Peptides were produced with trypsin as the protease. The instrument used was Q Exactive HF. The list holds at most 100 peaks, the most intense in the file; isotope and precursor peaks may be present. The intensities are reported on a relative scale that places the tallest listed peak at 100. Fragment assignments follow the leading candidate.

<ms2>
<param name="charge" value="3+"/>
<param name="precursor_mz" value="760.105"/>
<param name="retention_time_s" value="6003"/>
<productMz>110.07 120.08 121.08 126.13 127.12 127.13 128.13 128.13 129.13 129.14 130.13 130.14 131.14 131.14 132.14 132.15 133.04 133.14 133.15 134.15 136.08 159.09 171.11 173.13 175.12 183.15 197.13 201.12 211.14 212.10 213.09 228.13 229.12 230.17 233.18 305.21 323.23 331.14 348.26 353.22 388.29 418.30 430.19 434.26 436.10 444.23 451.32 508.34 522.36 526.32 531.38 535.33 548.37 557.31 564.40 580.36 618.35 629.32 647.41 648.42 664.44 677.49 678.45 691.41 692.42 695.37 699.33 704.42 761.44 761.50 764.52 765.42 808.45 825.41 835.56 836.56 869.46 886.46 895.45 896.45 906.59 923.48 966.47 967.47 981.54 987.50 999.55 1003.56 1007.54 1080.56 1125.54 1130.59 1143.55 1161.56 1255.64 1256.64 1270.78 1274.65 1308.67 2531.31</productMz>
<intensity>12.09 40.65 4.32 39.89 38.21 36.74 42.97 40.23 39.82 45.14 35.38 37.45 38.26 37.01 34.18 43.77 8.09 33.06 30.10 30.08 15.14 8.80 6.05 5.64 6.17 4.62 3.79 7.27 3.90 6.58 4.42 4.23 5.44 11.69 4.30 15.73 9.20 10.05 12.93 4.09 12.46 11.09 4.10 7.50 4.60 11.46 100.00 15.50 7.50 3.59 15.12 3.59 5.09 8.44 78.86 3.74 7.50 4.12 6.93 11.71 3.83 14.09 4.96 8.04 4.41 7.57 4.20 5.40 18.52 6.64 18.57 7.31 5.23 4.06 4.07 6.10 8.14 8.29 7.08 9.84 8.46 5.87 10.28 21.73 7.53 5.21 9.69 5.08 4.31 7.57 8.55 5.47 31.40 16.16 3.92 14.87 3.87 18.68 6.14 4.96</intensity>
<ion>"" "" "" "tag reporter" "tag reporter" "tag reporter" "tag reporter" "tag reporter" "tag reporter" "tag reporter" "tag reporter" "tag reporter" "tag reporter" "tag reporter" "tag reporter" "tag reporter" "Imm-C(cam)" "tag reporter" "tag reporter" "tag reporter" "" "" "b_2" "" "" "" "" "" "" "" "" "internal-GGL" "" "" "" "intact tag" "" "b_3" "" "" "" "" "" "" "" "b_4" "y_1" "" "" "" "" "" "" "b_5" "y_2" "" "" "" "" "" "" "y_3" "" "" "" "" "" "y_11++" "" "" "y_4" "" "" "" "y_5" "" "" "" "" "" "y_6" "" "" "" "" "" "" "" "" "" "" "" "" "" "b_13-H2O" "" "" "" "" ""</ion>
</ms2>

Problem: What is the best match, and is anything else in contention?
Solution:
#1 IGC[+57.0215]LLSGGLDSSLVAASLLK[+304.2071], near certain

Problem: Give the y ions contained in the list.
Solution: y1, y2, y3, y4, y5, y6 and y11.

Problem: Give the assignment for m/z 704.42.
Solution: m/z 704.42: y_11++, the last 11 residues (DSSLVAASLLK), charge 2+.

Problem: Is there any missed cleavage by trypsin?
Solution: No site was missed.

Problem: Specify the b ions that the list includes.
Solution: b2, b3, b4 and b5.